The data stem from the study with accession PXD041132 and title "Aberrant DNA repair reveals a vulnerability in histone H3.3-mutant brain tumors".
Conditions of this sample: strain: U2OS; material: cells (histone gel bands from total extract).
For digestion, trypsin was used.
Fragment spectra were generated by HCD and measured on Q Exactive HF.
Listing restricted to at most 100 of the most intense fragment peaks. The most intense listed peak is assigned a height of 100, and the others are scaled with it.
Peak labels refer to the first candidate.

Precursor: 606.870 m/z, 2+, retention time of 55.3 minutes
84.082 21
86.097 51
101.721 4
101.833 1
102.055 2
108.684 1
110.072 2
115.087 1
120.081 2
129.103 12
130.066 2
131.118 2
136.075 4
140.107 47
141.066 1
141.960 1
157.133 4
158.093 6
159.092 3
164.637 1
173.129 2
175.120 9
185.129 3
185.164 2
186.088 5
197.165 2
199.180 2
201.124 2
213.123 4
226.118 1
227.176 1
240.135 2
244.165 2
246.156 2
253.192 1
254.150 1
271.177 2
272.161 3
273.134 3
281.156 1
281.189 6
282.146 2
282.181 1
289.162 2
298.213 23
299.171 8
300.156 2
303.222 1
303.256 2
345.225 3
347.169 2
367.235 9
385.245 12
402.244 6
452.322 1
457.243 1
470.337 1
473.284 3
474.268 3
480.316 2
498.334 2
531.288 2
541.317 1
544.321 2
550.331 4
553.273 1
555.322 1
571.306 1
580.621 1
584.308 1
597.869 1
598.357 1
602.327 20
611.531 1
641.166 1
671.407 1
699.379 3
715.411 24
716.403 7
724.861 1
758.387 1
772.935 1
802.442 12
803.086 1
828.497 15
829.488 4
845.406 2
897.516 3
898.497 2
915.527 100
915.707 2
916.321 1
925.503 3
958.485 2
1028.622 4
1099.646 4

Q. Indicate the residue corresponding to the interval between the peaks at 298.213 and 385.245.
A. Delta = 87.032; match: serine (S) (residue mass 87.032).

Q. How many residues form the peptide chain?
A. 10 residues.

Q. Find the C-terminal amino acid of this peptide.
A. Arginine, R.

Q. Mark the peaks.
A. y1 +R at 175.120, y2 +A at 246.156, y3 +V at 345.225, y4 +E at 474.268, y5 +Q at 602.327, y6 +I at 715.411, y7 +I at 828.497, y8 +S at 915.527, y9 +K[+56.0262] at 1099.646, y9^2 at 550.331, b2 +LK[+56.0262] at 298.213, b3 +S at 385.245, b4 +I at 498.334, y1-17 at 158.093, y4-17 at 457.243, y8-18 at 897.516, y8-17 at 898.497, b2-17 at 281.189, b3-18 at 367.235, b4-18 at 480.316, a4 at 470.337, parent-18^2 at 597.869, parent-17^2 at 598.357, int SI-28 at 173.129, int II-28 at 199.180, int SI at 201.124, int II at 227.176, int K[+56.0262]S-28 at 244.165, int K[+56.0262]S-18 at 254.150, int K[+56.0262]S at 272.161, int EVA-18 at 282.146, int EVA at 300.156, Imm-L/I at 86.097, Imm-E at 102.055

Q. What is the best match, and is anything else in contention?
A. LK[+56.0262]SIIQEVAR (confidence 0.90)

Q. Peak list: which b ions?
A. b2, b3 and b4.